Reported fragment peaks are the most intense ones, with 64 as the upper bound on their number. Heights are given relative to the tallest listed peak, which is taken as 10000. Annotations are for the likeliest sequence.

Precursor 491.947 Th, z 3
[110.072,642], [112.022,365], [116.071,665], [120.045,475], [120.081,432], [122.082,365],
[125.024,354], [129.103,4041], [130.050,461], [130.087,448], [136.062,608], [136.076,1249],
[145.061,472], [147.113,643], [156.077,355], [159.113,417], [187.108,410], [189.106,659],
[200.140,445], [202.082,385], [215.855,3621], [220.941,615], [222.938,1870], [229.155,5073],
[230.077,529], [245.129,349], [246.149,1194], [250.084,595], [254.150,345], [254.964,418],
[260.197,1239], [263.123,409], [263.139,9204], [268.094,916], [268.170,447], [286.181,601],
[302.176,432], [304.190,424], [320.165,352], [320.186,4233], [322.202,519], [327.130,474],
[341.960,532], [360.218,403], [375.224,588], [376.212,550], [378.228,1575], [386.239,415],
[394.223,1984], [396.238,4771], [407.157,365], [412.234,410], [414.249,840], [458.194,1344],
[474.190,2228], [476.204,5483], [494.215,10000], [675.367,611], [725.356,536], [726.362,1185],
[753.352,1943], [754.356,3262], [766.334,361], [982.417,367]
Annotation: 147.113 = y1 +K | 260.197 = y2 +L | 375.224 = y3 +D | 675.367 = y6 +NSV | 200.140 = b2 +AK | 286.181 = b6++ | 129.103 = y1-H2O | 130.087 = y1-NH3
Ranking:
1) AKKSVGDLNSVDLK (90%)
Modifications: none; Elemental formula: C63H112N18O22; Monoisotopic mass: 1472.8199 Da; Matched intensity: 10%; Bond coverage: 6 of 13; Order not fixed by the main ion series: A1-K2, K3-G6, D7-L8, N9-V11

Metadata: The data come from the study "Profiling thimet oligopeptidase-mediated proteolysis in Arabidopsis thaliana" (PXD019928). organism=Arabidopsis thaliana. Label-free peptidomics compares the endogenous leaf peptidome of wild-type Arabidopsis (Col-0) with a top1top2 thimet oligopeptidase double knockout to find putative TOP substrates in vivo. Three biological replicates per genotype were grown for 6 weeks and leaves harvested. Experimental condition: strain: Col-0; material: leaf (rosette); genotype: wild type; time: 6 weeks; extract: TCA/acetone extract, SCX peptide enrichment. Digestion was done with trypsin. Run on Q Exactive HF-X.